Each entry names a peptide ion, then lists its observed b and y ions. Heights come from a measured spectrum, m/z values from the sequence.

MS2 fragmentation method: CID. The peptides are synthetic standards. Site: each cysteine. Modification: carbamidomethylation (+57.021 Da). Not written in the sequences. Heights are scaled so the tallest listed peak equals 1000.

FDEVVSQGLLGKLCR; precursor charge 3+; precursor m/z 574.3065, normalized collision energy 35
168.08 2 (y(2)^2) | 175.12 31 (y(1)) | 263.10 142 (b(2)) | 317.18 27 (y(5)^2) | 335.15 10 (y(2)) | 373.72 44 (y(6)^2) | 392.15 140 (b(3)) | 430.26 19 (y(7)^2) | 448.23 34 (y(3)) | 458.77 53 (y(8)^2)
491.21 193 (b(4)) | 522.80 106 (y(9)^2) | 566.32 604 (y(10)^2) | 590.28 59 (b(5)) | 615.85 1000 (y(11)^2) | 637.34 24 (b(12)^2) | 665.39 389 (y(12)^2) | 677.31 39 (b(6)) | 693.89 22 (b(13)^2) | 729.91 911 (y(13)^2)
746.43 91 (y(6)) | 773.90 32 (b(14)^2) | 787.42 247 (y(14)^2) | 805.37 80 (b(7)) | 859.52 4 (y(7)) | 862.39 7 (b(8)) | 916.54 11 (y(8)) | 975.48 60 (b(9)) | 1088.56 10 (b(10)) | 1131.63 2 (y(10))

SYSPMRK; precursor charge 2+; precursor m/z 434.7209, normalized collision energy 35
147.11 56 (y(1)) | 251.10 322 (b(2)) | 266.16 77 (y(4)^2) | 303.21 47 (y(2)) | 309.67 664 (y(5)^2) | 338.13 182 (b(3)) | 361.67 49 (b(6)^2) | 391.20 92 (y(6)^2) | 434.25 1 (y(3)) | 531.31 778 (y(4))
566.23 70 (b(5)) | 618.34 1000 (y(5)) | 722.33 57 (b(6)) | 781.40 4 (y(6))

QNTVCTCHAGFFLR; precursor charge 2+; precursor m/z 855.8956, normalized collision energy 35
243.11 1 (b(2)) | 288.20 3 (y(2)) | 344.16 3 (b(3)) | 424.23 2 (y(7)^2) | 435.27 17 (y(3)) | 443.22 3 (b(4)) | 501.20 1 (b(8)^2) | 504.25 1 (y(8)^2) | 565.23 1 (b(10)^2) | 582.34 6 (y(4))
603.26 1 (b(5)) | 634.79 19 (y(10)^2) | 639.36 41 (y(5)) | 684.32 11 (y(11)^2) | 710.40 32 (y(6)) | 712.30 2 (b(12)^2) | 734.84 20 (y(12)^2) | 791.87 20 (y(13)^2) | 847.46 1000 (y(7)) | 1001.39 8 (b(8))
1007.49 26 (y(8)) | 1072.43 7 (b(9)) | 1108.54 29 (y(9)) | 1129.45 4 (b(10)) | 1268.57 67 (y(10)) | 1276.52 8 (b(11)) | 1367.63 12 (y(11)) | 1423.59 3 (b(12)) | 1468.68 7 (y(12)) | 1536.67 7 (b(13))

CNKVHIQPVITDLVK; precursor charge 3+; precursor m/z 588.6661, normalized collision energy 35
180.14 2 (y(3)^2) | 202.09 1 (b(3)^2) | 246.18 13 (y(2)) | 275.08 31 (b(2)) | 320.16 33 (b(5)^2) | 359.27 105 (y(3)) | 376.70 116 (b(6)^2) | 394.25 17 (y(7)^2) | 403.18 19 (b(3)) | 440.73 556 (b(7)^2)
442.78 416 (y(8)^2) | 474.29 40 (y(4)) | 489.25 41 (b(8)^2) | 502.24 42 (b(4)) | 506.81 38 (y(9)^2) | 538.79 87 (b(9)^2) | 563.35 22 (y(10)^2) | 575.34 102 (y(5)) | 595.33 24 (b(10)^2) | 631.88 33 (y(11)^2)
639.30 189 (b(5)) | 645.85 20 (b(11)^2) | 681.41 88 (y(12)^2) | 688.42 213 (y(6)) | 703.37 279 (b(12)^2) | 745.46 131 (y(13)^2) | 752.39 178 (b(6)) | 759.91 175 (b(13)^2) | 787.49 73 (y(7)) | 802.48 32 (y(14)^2)
809.44 129 (b(14)^2) | 880.45 160 (b(7)) | 884.55 1000 (y(8)) | 977.50 3 (b(8)) | 1012.60 41 (y(9)) | 1076.57 4 (b(9)) | 1125.69 9 (y(10)) | 1189.65 3 (b(10)) | 1262.75 1 (y(11)) | 1290.70 1 (b(11))
1361.82 1 (y(12)) | 1405.73 1 (b(12)) | 1518.81 1 (b(13))

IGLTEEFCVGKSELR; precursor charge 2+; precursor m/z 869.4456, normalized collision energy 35
284.20 8 (b(3)) | 288.20 245 (y(2)) | 385.24 33 (b(4)) | 417.25 54 (y(3)) | 474.75 15 (y(8)^2) | 504.28 328 (y(4)) | 514.29 26 (b(5)) | 548.28 49 (y(9)^2) | 612.81 79 (y(10)^2) | 632.37 178 (y(5))
643.33 47 (b(6)) | 661.33 16 (b(12)^2) | 677.33 163 (y(11)^2) | 689.39 1000 (y(6)) | 725.85 9 (b(13)^2) | 727.85 583 (y(12)^2) | 782.39 18 (b(14)^2) | 784.39 360 (y(13)^2) | 788.46 382 (y(7)) | 790.40 58 (b(7))
812.90 535 (y(14)^2) | 948.49 749 (y(8)) | 950.43 58 (b(8)) | 1049.50 93 (b(9)) | 1095.56 862 (y(9)) | 1106.52 36 (b(10)) | 1224.60 543 (y(10)) | 1234.61 88 (b(11)) | 1321.65 41 (b(12)) | 1353.65 276 (y(11))
1450.69 253 (b(13)) | 1454.69 151 (y(12)) | 1563.77 74 (b(14)) | 1567.78 8 (y(13)) | 1624.80 10 (y(14))

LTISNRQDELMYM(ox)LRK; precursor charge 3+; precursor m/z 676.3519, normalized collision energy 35
208.65 2 (y(3)^2) | 215.14 41 (b(2)) | 282.17 24 (y(4)^2) | 303.21 41 (y(2)) | 328.22 20 (b(3)) | 343.20 38 (b(6)^2) | 407.23 40 (b(7)^2) | 415.26 31 (b(4)) | 416.30 107 (y(3)) | 429.22 110 (y(6)^2)
485.76 163 (y(7)^2) | 529.27 191 (b(9)^2) | 529.30 191 (b(5)) | 550.29 152 (y(8)^2) | 563.33 367 (y(4)) | 585.81 147 (b(10)^2) | 651.33 86 (b(11)^2) | 671.83 2 (y(10)^2) | 685.40 49 (b(6)) | 726.40 414 (y(5))
732.86 23 (b(12)^2) | 749.88 59 (y(11)^2) | 806.38 50 (b(13)^2) | 806.90 130 (y(12)^2) | 813.46 45 (b(7)) | 850.42 556 (y(13)^2) | 857.44 298 (y(6)) | 906.96 1000 (y(14)^2) | 928.48 128 (b(8)) | 940.97 197 (b(15)^2)
957.48 293 (y(15)^2) | 970.52 96 (y(7)) | 1057.53 193 (b(9)) | 1099.56 44 (y(8)) | 1170.61 152 (b(10)) | 1214.59 7 (y(9)) | 1301.65 52 (b(11)) | 1464.72 7 (b(12))

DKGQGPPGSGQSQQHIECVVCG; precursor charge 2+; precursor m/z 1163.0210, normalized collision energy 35
335.14 8 (y(3)) | 429.21 25 (b(4)) | 434.21 6 (y(4)) | 486.23 29 (b(5)) | 505.24 10 (b(11)^2) | 583.28 19 (b(6)) | 594.24 40 (y(5)) | 612.78 5 (b(13)^2) | 676.81 8 (b(14)^2) | 680.34 10 (b(7))
722.82 15 (y(12)^2) | 723.28 66 (y(6)) | 737.36 19 (b(8)) | 745.34 34 (b(15)^2) | 751.33 12 (y(13)^2) | 801.88 65 (b(16)^2) | 823.36 6 (y(15)^2) | 824.39 49 (b(9)) | 836.36 34 (y(7)) | 866.41 124 (b(17)^2)
871.88 11 (y(16)^2) | 881.41 30 (b(10)) | 920.41 81 (y(17)^2) | 946.42 146 (b(18)^2) | 948.92 60 (y(18)^2) | 973.42 233 (y(8)) | 995.96 525 (b(19)^2) | 1009.47 113 (b(11)) | 1012.95 24 (y(19)^2) | 1041.46 149 (y(20)^2)
1045.49 1000 (b(20)^2) | 1096.50 175 (b(12)) | 1101.48 52 (y(9)) | 1105.51 548 (y(21)^2) | 1125.51 406 (b(21)^2) | 1224.56 57 (b(13)) | 1229.54 28 (y(10)) | 1316.57 108 (y(11)) | 1352.62 103 (b(14)) | 1444.63 14 (y(12))
1489.68 125 (b(15)) | 1501.65 84 (y(13)) | 1588.68 48 (y(14)) | 1602.76 233 (b(16)) | 1645.71 45 (y(15)) | 1731.80 132 (b(17)) | 1742.76 75 (y(16)) | 1839.81 134 (y(17)) | 1891.84 4 (b(18)) | 1896.83 111 (y(18))
1990.90 9 (b(19))

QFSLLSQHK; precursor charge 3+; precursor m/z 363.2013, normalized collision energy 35
147.11 39 (y(1)) | 206.62 11 (y(3)^2) | 250.13 439 (y(4)^2) | 276.13 41 (b(2)) | 284.17 36 (y(2)) | 306.68 848 (y(5)^2) | 363.17 34 (b(3)) | 363.22 34 (y(6)^2) | 406.73 1000 (y(7)^2) | 412.23 29 (y(3))
471.25 87 (b(8)^2) | 476.25 51 (b(4)) | 480.27 137 (y(8)^2) | 499.26 338 (y(4)) | 589.33 11 (b(5)) | 612.35 58 (y(5))

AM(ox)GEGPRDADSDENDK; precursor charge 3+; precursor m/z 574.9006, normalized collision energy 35
188.59 1 (y(3)^2) | 219.08 26 (b(2)) | 253.12 1 (y(4)^2) | 262.14 2 (y(2)) | 276.10 6 (b(3)) | 310.63 1 (y(5)^2) | 354.15 8 (y(6)^2) | 358.16 4 (b(7)^2) | 376.18 5 (y(3)) | 405.14 14 (b(4))
411.66 2 (y(7)^2) | 415.68 7 (b(8)^2) | 447.18 2 (y(8)^2) | 451.20 17 (b(9)^2) | 462.17 4 (b(5)) | 505.23 26 (y(4)) | 508.71 38 (b(10)^2) | 559.22 11 (b(6)) | 582.74 2 (y(10)^2) | 609.74 8 (b(12)^2)
620.25 14 (y(5)) | 631.27 43 (y(11)^2) | 659.78 152 (y(12)^2) | 674.26 6 (b(13)^2) | 707.28 45 (y(6)) | 715.32 9 (b(7)) | 724.30 51 (y(13)^2) | 731.28 4 (b(14)^2) | 752.81 1000 (y(14)^2) | 788.79 16 (b(15)^2)
822.31 23 (y(7)) | 826.33 33 (y(15)^2) | 830.35 2 (b(8)) | 893.35 5 (y(8)) | 901.38 3 (b(9)) | 1008.38 3 (y(9)) | 1016.41 1 (b(10)) | 1103.44 1 (b(11)) | 1218.47 1 (b(12))

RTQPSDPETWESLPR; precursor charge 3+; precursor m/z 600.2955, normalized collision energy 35
175.12 39 (y(1)) | 242.14 120 (b(4)^2) | 258.16 65 (b(2)) | 272.17 509 (y(2)) | 301.17 82 (y(5)^2) | 343.17 71 (b(6)^2) | 385.26 294 (y(3)) | 386.21 210 (b(3)) | 391.69 96 (b(7)^2) | 394.21 176 (y(6)^2)
444.73 262 (y(7)^2) | 456.21 89 (b(8)^2) | 472.29 579 (y(4)) | 483.27 96 (b(4)) | 506.74 554 (b(9)^2) | 509.25 90 (y(8)^2) | 557.78 636 (y(9)^2) | 570.30 456 (b(5)) | 601.33 19 (y(5)) | 615.29 144 (y(10)^2)
664.30 1000 (b(11)^2) | 685.33 750 (b(6)) | 707.34 41 (y(12)^2) | 707.82 873 (b(12)^2) | 764.36 563 (b(13)^2) | 771.37 63 (y(13)^2) | 782.38 145 (b(7)) | 787.41 430 (y(6)) | 812.88 94 (b(14)^2) | 888.46 117 (y(7))
911.42 220 (b(8)) | 1012.47 133 (b(9)) | 1017.50 16 (y(8)) | 1114.55 33 (y(9)) | 1198.55 21 (b(10)) | 1229.58 24 (y(10))

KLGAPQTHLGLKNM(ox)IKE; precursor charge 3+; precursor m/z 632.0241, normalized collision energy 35
195.12 6 (y(3)^2) | 234.15 1 (b(5)^2) | 242.19 39 (b(2)) | 268.64 3 (y(4)^2) | 276.16 52 (y(2)) | 298.18 3 (b(6)^2) | 299.21 5 (b(3)) | 370.24 53 (b(4)) | 389.24 16 (y(3)) | 417.24 48 (b(8)^2)
446.25 6 (y(7)^2) | 467.30 12 (b(5)) | 473.78 93 (b(9)^2) | 474.76 26 (y(8)^2) | 502.29 48 (b(10)^2) | 531.30 105 (y(9)^2) | 536.27 27 (y(4)) | 558.83 84 (b(11)^2) | 595.36 42 (b(6)) | 599.83 103 (y(10)^2)
622.88 62 (b(12)^2) | 650.32 69 (y(5)) | 650.36 69 (y(11)^2) | 696.40 36 (b(7)) | 714.39 21 (y(12)^2) | 753.42 199 (b(14)^2) | 762.91 458 (y(13)^2) | 778.41 124 (y(6)) | 798.43 59 (y(14)^2) | 809.96 221 (b(15)^2)
826.94 926 (y(15)^2) | 833.46 71 (b(8)) | 874.01 73 (b(16)^2) | 883.49 1000 (y(16)^2) | 891.50 28 (y(7)) | 946.55 24 (b(9)) | 948.52 143 (y(8)) | 1003.57 21 (b(10)) | 1061.60 43 (y(9)) | 1116.65 22 (b(11))
1198.66 9 (y(10)) | 1244.75 1 (b(12)) | 1299.71 5 (y(11)) | 1427.77 3 (y(12)) | 1524.82 1 (y(13))

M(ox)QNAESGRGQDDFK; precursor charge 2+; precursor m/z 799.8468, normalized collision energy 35
276.10 117 (b(2)) | 294.18 563 (y(2)) | 390.14 33 (b(3)) | 409.21 268 (y(3)) | 461.18 69 (b(4)) | 474.20 30 (b(9)^2) | 524.24 52 (y(4)) | 538.23 10 (b(10)^2) | 569.76 10 (y(10)^2) | 590.22 76 (b(5))
652.29 34 (y(5)) | 653.26 84 (b(12)^2) | 662.30 87 (y(12)^2) | 709.32 127 (y(6)) | 726.33 62 (y(13)^2) | 726.79 130 (b(13)^2) | 865.42 4 (y(7)) | 890.38 79 (b(8)) | 922.44 58 (y(8)) | 947.40 23 (b(9))
1009.47 235 (y(9)) | 1075.46 50 (b(10)) | 1138.51 90 (y(10)) | 1190.49 331 (b(11)) | 1209.55 63 (y(11)) | 1305.51 1000 (b(12)) | 1323.59 75 (y(12)) | 1451.65 19 (y(13)) | 1452.58 94 (b(13))

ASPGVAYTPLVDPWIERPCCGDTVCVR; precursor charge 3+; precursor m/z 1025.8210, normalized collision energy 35
313.15 7 (b(4)) | 317.67 2 (y(5)^2) | 375.18 7 (y(6)^2) | 412.22 69 (b(5)) | 434.22 8 (y(3)) | 483.26 48 (b(6)) | 483.71 48 (y(8)^2) | 533.29 8 (y(4)) | 563.73 12 (y(9)^2) | 612.25 13 (y(10)^2)
634.33 34 (y(5)) | 646.32 53 (b(7)) | 690.30 16 (y(11)^2) | 747.37 135 (b(8)) | 749.36 22 (y(6)) | 806.38 28 (y(7)) | 811.37 45 (y(13)^2) | 844.42 20 (b(9)) | 952.93 509 (y(15)^2) | 957.50 25 (b(10))
966.41 30 (y(8)) | 975.51 61 (b(18)^2) | 1010.45 159 (y(16)^2) | 1055.52 7 (b(19)^2) | 1056.57 46 (b(11)) | 1059.98 29 (y(17)^2) | 1116.52 55 (y(18)^2) | 1126.44 24 (y(9)) | 1135.54 34 (b(20)^2) | 1165.05 1000 (y(19)^2)
1171.60 54 (b(12)) | 1215.57 478 (y(20)^2) | 1221.56 17 (b(22)^2) | 1223.50 72 (y(10)) | 1268.65 42 (b(13)) | 1297.10 549 (y(21)^2) | 1321.62 16 (b(24)^2) | 1332.62 673 (y(22)^2) | 1379.60 30 (y(11)) | 1401.64 9 (b(25)^2)
1454.73 16 (b(14)) | 1459.19 26 (y(25)^2) | 1502.71 14 (y(26)^2) | 1508.64 17 (y(12)) | 1567.82 4 (b(15)) | 1621.72 9 (y(13)) | 1807.80 2 (y(14)) | 1904.86 11 (y(15)) | 1950.01 2 (b(18))

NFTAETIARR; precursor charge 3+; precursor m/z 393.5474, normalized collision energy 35
166.11 2 (y(2)^2) | 175.12 19 (y(1)) | 258.17 1 (y(4)^2) | 262.12 157 (b(2)) | 308.70 24 (y(5)^2) | 331.22 12 (y(2)) | 363.17 6 (b(3)) | 373.22 30 (y(6)^2) | 402.26 5 (y(3)) | 408.74 151 (y(7)^2)
434.20 7 (b(4)) | 459.26 1000 (y(8)^2) | 515.34 1 (y(4)) | 532.80 102 (y(9)^2) | 563.25 1 (b(5)) | 616.39 21 (y(5)) | 848.41 1 (b(8))